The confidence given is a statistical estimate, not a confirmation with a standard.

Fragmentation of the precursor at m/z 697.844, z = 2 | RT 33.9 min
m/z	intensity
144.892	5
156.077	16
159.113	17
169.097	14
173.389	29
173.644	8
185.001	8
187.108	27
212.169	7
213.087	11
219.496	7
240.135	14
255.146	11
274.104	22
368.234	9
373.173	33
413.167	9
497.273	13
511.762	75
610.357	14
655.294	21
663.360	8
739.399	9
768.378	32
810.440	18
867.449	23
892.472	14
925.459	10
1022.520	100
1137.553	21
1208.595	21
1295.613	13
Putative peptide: VSADPDAELEIVH [confident]
Formula: C60H95N15O23
Calculated monoisotopic mass: 1393.6725 Da
Share of listed intensity explained: 78%
Bond coverage: 12 of 12
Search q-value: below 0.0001
Protein match: FeS cluster assembly protein SufD (sufD, A0A0D8FYZ7)
Location: 156-168
Organism: Ferrimicrobium acidiphilum
Peptide ends: one end was not made by the enzyme
Assignments:
m/z 156.077: y1
m/z 159.113: a2
m/z 169.097: b2-H2O
m/z 187.108: b2
m/z 213.087: int(DP)
m/z 240.135: b3-H2O
m/z 255.146: y2
m/z 274.104: int(SAD)
m/z 368.234: y3
m/z 373.173: b4
m/z 413.167: int(PDAE)
m/z 497.273: y4
m/z 511.762: y9 2+
m/z 610.357: y5
m/z 655.294: int(PDAELE)
m/z 739.399: y6
m/z 810.440: y7
m/z 925.459: y8
m/z 1022.520: y9
m/z 1137.553: y10
m/z 1208.595: y11
m/z 1295.613: y12

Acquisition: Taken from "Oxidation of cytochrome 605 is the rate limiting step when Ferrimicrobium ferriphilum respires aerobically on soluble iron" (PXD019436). The sample was prepared from Ferrimicrobium acidiphilum DSM 19497. Recorded for this sample: run type: fraction series; strain: DSM 19497; material: cells; fraction: basic reverse phase fraction 02. The proteins underwent trypsin digestion. Mass spectrometer Orbitrap Fusion, fragmentation HCD.